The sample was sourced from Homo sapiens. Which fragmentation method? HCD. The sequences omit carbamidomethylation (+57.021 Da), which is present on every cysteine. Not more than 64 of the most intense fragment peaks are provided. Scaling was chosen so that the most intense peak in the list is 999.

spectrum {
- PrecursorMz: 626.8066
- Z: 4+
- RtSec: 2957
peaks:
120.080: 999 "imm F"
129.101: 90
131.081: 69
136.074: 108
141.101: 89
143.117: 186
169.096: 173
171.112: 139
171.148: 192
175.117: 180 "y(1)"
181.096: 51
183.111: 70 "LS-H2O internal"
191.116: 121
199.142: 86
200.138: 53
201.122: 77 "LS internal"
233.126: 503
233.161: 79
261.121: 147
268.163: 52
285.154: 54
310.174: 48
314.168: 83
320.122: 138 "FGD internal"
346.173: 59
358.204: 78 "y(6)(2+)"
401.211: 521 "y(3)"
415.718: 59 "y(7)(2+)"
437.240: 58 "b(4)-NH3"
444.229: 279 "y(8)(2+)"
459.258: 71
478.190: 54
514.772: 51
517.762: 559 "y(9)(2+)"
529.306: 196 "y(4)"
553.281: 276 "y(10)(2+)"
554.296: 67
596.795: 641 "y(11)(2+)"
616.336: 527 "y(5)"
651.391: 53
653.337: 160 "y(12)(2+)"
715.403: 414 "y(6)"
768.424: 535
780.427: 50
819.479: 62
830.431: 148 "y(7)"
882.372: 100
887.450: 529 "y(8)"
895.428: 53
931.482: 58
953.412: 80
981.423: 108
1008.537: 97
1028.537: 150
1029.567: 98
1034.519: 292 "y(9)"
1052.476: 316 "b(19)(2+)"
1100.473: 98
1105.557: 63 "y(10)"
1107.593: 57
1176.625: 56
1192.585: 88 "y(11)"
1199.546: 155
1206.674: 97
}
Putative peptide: (+42.01)-ANILHDDCAFLSAFGDVSKPER (0.90)
Chemical formula: C109H166N30O36S | Monoisotopic mass: 2503.1802 Da | Error: +6.8 ppm | Cleavages seen: 11 of 21 | From protein: Endoplasmic reticulum resident protein 44 (ERP44, Q9BS26) | Protein's organism: Homo sapiens | Measured neutral mass: 2503.197 Da | Order not fixed by the main ion series: A1-F10, P20-E21